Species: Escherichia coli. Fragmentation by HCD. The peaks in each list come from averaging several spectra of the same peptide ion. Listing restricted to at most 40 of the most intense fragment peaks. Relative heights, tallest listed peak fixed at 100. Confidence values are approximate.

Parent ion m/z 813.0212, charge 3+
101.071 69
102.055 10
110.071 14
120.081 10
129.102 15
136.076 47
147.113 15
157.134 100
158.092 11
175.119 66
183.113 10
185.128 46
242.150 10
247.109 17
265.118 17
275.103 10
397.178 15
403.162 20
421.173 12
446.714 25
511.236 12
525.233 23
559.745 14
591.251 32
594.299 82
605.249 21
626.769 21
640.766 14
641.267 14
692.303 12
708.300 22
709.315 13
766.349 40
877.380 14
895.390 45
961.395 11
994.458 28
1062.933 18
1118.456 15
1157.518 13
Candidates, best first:
1. ALQGEQGVVEC(+57.02)AYVEGDGQYAR + a potassium ion in place of a proton (+37.956 Da) (site open) - 90%
Protein: Malate dehydrogenase (mdh, P61889); Taxon: Escherichia coli
Ions assigned:
101.071 69 Imm-Q
102.055 10 Imm-E
110.071 14 unassigned
120.081 10 unassigned
129.102 15 unassigned
136.076 47 Imm-Y
147.113 15 unassigned
157.134 100 a2
158.092 11 y1-NH3
175.119 66 y1
183.113 10 unassigned
185.128 46 b2
242.150 10 int(LQ)
247.109 17 unassigned
265.118 17 unassigned
275.103 10 unassigned
397.178 15 unassigned
403.162 20 unassigned
421.173 12 unassigned
446.714 25 unassigned
511.236 12 unassigned
525.233 23 unassigned
559.745 14 unassigned
591.251 32 unassigned
594.299 82 y5
605.249 21 unassigned
626.769 21 unassigned
640.766 14 unassigned
641.267 14 unassigned
692.303 12 y6-NH3
708.300 22 unassigned
709.315 13 unassigned
766.349 40 y7
877.380 14 y8-H2O
895.390 45 y8
961.395 11 unassigned
994.458 28 y9
1062.933 18 y19^2
1118.456 15 y20-NH3^2
1157.518 13 y10